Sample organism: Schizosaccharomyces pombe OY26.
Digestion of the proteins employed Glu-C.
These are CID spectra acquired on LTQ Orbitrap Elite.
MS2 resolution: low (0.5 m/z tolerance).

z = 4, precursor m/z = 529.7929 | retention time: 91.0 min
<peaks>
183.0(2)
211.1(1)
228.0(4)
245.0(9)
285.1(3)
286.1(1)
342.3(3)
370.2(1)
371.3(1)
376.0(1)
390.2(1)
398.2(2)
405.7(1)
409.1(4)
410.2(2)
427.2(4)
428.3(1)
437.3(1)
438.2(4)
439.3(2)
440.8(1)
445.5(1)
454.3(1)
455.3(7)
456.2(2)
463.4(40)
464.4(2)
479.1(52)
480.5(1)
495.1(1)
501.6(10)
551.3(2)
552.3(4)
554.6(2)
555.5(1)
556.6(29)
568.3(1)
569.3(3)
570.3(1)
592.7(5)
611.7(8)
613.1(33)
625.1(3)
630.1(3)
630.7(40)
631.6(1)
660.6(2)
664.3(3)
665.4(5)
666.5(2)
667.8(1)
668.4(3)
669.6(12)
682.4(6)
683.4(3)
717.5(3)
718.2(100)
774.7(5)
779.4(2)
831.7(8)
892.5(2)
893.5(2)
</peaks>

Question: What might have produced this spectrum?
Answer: {"GGLGGINIPLLADPSHKVSRD": 0.99}

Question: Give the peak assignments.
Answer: 463.4 y8²⁺, 556.6 y10²⁺, 613.1 y11²⁺, 669.6 y12²⁺, 718.2 y13²⁺, 479.1 y13³⁺, 774.7 y14²⁺, 831.7 y15²⁺, 630.7 y18³⁺, 228.0 b3, 285.1 b4, 342.3 b5, 455.3 b6, 569.3 b7, 682.4 b8, 892.5 b10, 551.3 b7-H2O, 552.3 b7-NH3, 664.3 b8-H2O, 665.4 b8-NH3, 456.2 b6 isotope, 570.3 b7 isotope, 666.5 b8-NH3 isotope, 683.4 b8 isotope

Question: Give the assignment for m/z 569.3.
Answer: What appears at m/z 569.3 is b7, namely the first 7 residues (GGLGGIN), charge 1+.

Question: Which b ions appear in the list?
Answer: b3, b4, b5, b6, b7, b8 and b10.

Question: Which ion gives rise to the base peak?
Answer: The peak at m/z 718.2 is y13²⁺: the last 13 residues (PLLADPSHKVSRD), charge 2+.